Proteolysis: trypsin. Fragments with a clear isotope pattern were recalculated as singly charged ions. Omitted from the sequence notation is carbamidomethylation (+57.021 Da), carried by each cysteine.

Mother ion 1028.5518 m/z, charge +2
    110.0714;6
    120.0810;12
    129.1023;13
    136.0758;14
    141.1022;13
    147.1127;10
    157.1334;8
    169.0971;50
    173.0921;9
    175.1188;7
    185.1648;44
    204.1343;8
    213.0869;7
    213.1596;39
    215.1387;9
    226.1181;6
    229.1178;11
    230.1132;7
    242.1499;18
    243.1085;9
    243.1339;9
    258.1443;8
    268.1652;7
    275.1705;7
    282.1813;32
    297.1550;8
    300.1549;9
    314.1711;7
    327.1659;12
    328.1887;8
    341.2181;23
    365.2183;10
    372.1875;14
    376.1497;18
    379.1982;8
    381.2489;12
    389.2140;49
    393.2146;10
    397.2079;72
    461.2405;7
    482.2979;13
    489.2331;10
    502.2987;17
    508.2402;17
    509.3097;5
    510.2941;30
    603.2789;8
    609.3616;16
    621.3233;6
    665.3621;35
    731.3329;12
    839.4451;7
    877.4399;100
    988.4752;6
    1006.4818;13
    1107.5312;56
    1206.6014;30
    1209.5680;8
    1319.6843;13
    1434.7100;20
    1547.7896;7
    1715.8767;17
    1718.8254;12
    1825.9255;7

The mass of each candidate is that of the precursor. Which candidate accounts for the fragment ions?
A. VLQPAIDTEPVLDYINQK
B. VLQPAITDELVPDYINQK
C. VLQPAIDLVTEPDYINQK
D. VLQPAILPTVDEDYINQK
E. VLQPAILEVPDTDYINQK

C, that is, VLQPAIDLVTEPDYINQK. The b and y ions that match come to 12 for A, 12 for B, 16 for C, 11 for D and 11 for E.

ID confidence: 99%
Peak annotations:
ion	m/z
y7	877.4399
internal-PAID	397.2079
y9	1107.5312
internal-PA	169.0971
y3	389.2140
a2	185.1648
b2	213.1596
y5	665.3621
internal-PAI	282.1813
internal-PAIDL	510.2941
y10	1206.6014
b3	341.2181
y12	1434.7100
internal-PDY	376.1497
internal-LQ	242.1499
y15	1715.8767
y4	502.2987
internal-PAIDLV	609.3616
immonium Y	136.0758
y3-NH3	372.1875
y11	1319.6843
y8	1006.4818
internal-PA-CO	141.1022
y1-H2O	129.1023
internal-PDYINQ	731.3329
internal-ID	229.1178
y1	147.1127
internal-PDYI	489.2331
internal-NQ	243.1085
internal-AID	300.1549
y2-NH3	258.1443
internal-DLV	328.1887
internal-PDYIN	603.2789
internal-QPA	297.1550
internal-PD	213.0869
y16-H2O	1825.9255
y13	1547.7896
y2	275.1705
y8-H2O	988.4752
internal-QP	226.1181
b5	509.3097